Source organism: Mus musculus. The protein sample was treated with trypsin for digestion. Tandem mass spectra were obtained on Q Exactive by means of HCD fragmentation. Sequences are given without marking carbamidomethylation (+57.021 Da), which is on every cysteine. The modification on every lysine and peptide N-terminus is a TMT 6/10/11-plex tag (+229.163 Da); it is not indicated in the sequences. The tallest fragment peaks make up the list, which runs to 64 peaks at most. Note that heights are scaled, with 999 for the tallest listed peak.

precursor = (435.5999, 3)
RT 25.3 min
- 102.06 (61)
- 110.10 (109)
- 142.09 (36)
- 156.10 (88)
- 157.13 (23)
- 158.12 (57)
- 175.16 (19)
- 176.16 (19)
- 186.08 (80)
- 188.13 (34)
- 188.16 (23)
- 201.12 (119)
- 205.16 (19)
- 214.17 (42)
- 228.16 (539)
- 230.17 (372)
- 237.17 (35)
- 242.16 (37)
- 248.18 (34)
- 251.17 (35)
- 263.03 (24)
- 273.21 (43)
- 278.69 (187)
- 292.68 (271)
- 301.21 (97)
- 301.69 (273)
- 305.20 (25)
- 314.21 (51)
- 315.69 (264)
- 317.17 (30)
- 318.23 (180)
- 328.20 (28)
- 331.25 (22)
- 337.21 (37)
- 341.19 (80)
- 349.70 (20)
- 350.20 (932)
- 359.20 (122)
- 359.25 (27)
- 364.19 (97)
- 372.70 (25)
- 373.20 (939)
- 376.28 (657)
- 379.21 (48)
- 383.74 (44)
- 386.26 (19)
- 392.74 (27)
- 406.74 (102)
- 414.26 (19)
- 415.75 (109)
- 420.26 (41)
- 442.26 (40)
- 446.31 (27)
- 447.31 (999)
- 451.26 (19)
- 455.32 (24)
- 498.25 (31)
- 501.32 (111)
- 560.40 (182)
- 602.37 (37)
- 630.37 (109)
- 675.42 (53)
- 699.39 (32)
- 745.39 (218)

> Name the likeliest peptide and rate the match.
SIAEDLAK - firm

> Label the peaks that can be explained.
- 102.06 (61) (E immonium)
- 110.10 (109) (none)
- 142.09 (36) (none)
- 156.10 (88) (none)
- 157.13 (23) (none)
- 158.12 (57) (none)
- 175.16 (19) (none)
- 176.16 (19) (none)
- 186.08 (80) (none)
- 188.13 (34) (none)
- 188.16 (23) (none)
- 201.12 (119) (none)
- 205.16 (19) (none)
- 214.17 (42) (none)
- 228.16 (539) (none)
- 230.17 (372) (tag ion)
- 237.17 (35) (none)
- 242.16 (37) (none)
- 248.18 (34) (none)
- 251.17 (35) (none)
- 263.03 (24) (none)
- 273.21 (43) (none)
- 278.69 (187) (none)
- 292.68 (271) (none)
- 301.21 (97) (none)
- 301.69 (273) (none)
- 305.20 (25) (none)
- 314.21 (51) (none)
- 315.69 (264) (none)
- 317.17 (30) (none)
- 318.23 (180) (none)
- 328.20 (28) (none)
- 331.25 (22) (none)
- 337.21 (37) (none)
- 341.19 (80) (none)
- 349.70 (20) (none)
- 350.20 (932) (none)
- 359.20 (122) (none)
- 359.25 (27) (y1-NH3)
- 364.19 (97) (none)
- 372.70 (25) (none)
- 373.20 (939) (none)
- 376.28 (657) (y1)
- 379.21 (48) (none)
- 383.74 (44) (none)
- 386.26 (19) (none)
- 392.74 (27) (none)
- 406.74 (102) (none)
- 414.26 (19) (none)
- 415.75 (109) (none)
- 420.26 (41) (none)
- 442.26 (40) (none)
- 446.31 (27) (none)
- 447.31 (999) (y2)
- 451.26 (19) (none)
- 455.32 (24) (none)
- 498.25 (31) (none)
- 501.32 (111) (b3)
- 560.40 (182) (y3)
- 602.37 (37) (a4)
- 630.37 (109) (b4)
- 675.42 (53) (y4)
- 699.39 (32) (none)
- 745.39 (218) (b5)